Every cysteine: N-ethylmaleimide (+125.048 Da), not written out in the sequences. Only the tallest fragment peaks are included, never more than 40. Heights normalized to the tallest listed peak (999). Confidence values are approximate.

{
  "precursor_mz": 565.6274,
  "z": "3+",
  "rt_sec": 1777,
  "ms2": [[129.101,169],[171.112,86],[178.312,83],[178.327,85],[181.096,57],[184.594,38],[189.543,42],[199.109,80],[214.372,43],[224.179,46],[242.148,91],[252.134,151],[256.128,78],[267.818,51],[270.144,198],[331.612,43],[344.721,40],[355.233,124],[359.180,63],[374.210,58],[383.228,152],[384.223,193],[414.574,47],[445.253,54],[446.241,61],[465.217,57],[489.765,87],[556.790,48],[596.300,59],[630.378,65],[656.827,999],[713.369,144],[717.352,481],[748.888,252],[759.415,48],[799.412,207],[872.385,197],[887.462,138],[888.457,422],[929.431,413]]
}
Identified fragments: {"717.352": "y7", "359.180": "y7^2+", "929.431": "y9 +PD", "465.217": "y9^2+", "656.827": "y13^2+", "713.369": "y14^2+ +L", "748.888": "y15^2+ +A", "799.412": "y16^2+ +T", "199.109": "b2 +PT", "270.144": "b3 +A", "383.228": "b4 +L", "489.765": "b10^2+", "181.096": "b2-H2O", "252.134": "b3-H2O", "171.112": "a2", "242.148": "a3", "355.233": "a4", "256.128": "internal-PSA", "384.223": "internal-PSAK", "596.300": "internal-PSAKPD"}
Interpretation: PTALPSAKPDPSSPSSR
Est. probability: 90%
Theoretical neutral mass: 1693.8635 Da; Mass error: -1.9 ppm; Explained intensity: 69%; Termini: one end was not made by the enzyme; Order taken from the database: P5-K8, P9-D10, P11-R17

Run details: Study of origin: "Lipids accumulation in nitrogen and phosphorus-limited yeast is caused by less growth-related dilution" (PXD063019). The study covers Yarrowia lipolytica and Rhodotorula toruloides. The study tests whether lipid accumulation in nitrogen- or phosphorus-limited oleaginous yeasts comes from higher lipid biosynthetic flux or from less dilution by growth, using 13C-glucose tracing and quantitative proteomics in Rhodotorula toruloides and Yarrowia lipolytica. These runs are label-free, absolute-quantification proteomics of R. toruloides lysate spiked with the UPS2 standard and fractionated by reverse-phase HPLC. Conditions of this sample: strain: IFO0880; material: cells; method: label-free data-dependent acquisition, Orbitrap Fusion Lumos. Cleaved with trypsin. The technique used to fragment the peptides was HCD.